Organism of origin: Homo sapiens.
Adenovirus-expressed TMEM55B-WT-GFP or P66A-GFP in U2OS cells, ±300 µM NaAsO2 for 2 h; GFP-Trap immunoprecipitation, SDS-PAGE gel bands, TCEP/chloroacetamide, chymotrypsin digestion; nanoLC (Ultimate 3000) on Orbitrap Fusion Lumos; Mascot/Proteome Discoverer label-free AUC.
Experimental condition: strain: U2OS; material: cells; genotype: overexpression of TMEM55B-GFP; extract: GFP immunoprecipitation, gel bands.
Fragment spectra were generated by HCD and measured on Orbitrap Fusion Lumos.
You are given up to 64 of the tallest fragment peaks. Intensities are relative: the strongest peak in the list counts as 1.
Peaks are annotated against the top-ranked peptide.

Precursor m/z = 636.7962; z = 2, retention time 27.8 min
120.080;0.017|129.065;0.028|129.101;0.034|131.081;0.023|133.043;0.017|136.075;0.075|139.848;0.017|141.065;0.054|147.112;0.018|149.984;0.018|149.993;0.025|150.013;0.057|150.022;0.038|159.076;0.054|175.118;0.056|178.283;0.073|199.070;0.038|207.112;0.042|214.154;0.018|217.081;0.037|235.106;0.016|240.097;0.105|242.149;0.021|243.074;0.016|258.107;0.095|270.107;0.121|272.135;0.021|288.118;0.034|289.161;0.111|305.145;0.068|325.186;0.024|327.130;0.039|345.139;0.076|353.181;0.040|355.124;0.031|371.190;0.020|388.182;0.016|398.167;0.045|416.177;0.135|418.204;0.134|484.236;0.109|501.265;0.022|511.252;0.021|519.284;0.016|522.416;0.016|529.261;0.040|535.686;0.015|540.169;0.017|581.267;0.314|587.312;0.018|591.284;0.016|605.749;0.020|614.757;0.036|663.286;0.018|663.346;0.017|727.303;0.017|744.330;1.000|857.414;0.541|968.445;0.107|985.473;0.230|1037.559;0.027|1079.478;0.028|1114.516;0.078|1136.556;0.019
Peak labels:
175.118 y(1) +R
289.161 y(2) +N
418.204 y(3) +E
581.267 y(4) +Y
744.330 y(5) +Y
857.414 y(6) +I
985.473 y(7) +Q
1114.516 y(8) +E
159.076 b(2) +AS
288.118 b(3) +E
416.177 b(4) +Q
529.261 b(5) +I
272.135 y(2)-NH3
727.303 y(5)-NH3
968.445 y(7)-NH3
484.236 y(7)-H2O^2+
141.065 b(2)-H2O
270.107 b(3)-H2O
398.167 b(4)-H2O
511.252 b(5)-H2O
131.081 a(2)
388.182 a(4)
501.265 a(5)
199.070 int. SE-H2O
214.154 int. QI-CO
217.081 int. SE
240.097 int. EQ-H2O
242.149 int. QI
258.107 int. EQ
327.130 int. SEQ-H2O
345.139 int. SEQ
353.181 int. EQI-H2O
371.190 int. EQI
136.075 immonium Y
Matches: {"ASEQIYYENR": 0.99}
Chemical formula: C55H81N15O20; Theoretical neutral mass: 1271.5782 Da; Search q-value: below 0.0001; From protein: Anthrax toxin receptor 1 (ANTXR1, Q9H6X2); Residues: 127-136; Species: Homo sapiens